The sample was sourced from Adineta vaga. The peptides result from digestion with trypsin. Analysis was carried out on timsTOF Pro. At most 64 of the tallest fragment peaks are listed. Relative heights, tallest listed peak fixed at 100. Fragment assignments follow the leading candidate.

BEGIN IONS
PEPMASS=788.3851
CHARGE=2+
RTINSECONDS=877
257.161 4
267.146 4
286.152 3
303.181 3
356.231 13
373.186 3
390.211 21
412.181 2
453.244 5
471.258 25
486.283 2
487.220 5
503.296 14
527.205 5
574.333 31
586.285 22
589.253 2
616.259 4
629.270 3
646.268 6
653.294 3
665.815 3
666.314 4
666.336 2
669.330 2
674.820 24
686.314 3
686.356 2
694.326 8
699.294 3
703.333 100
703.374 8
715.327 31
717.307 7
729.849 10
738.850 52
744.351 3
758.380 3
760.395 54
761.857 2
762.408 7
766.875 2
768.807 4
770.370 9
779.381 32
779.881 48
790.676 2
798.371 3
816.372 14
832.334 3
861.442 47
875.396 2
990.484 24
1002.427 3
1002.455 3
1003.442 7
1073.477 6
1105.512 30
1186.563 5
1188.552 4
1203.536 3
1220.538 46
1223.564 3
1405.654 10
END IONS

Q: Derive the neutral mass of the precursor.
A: M = (m/z − 1.00728) × 2 = 1574.756 Da.

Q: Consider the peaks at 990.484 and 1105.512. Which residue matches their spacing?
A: The distance between the peaks is 115.028, which fits the residue mass of aspartate (D), 115.027.

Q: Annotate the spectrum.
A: 303.181 y2 +QR, 390.211 y3 +S, 503.296 y4 +L, 574.333 y5 +A, 703.374 y6 +E, 760.395 y7 +G, 861.442 y8 +T, 990.484 y9 +E, 1105.512 y10 +D, 1220.538 y11 +D, 674.820 y12²⁺ +K, 1405.654 y13 +G, 703.333 y13²⁺, 738.850 y14²⁺ +A, 356.231 b4, 471.258 b5 +D, 586.285 b6 +D, 715.327 b7 +E, 816.372 b8 +T, 1002.427 b10 +GE, 1073.477 b11 +A, 1186.563 b12 +L, 286.152 y2-NH3, 373.186 y3-NH3, 686.356 y6-NH3, 665.815 y12-H2O²⁺, 666.314 y12-NH3²⁺, 694.326 y13-H2O²⁺, 729.849 y14-H2O²⁺, 453.244 b5-H2O, 798.371 b8-H2O, 779.381 parent-H2O²⁺, 779.881 parent-NH3²⁺, 257.161 int AGK

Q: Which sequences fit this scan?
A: VAGKDDETGEALSQR (almost certain, 99%)

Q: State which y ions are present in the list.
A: y2, y3, y4, y5, y6, y7, y8, y9, y10, y11, y12, y13 and y14.

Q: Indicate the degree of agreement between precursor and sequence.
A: Error in ppm: +1.3 (calculated m/z 788.3841).

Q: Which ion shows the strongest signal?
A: m/z 703.333 is due to y13²⁺, that is, the last 13 residues (GKDDETGEALSQR), charge 2+.

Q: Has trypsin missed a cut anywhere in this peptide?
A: n = 1; after K4.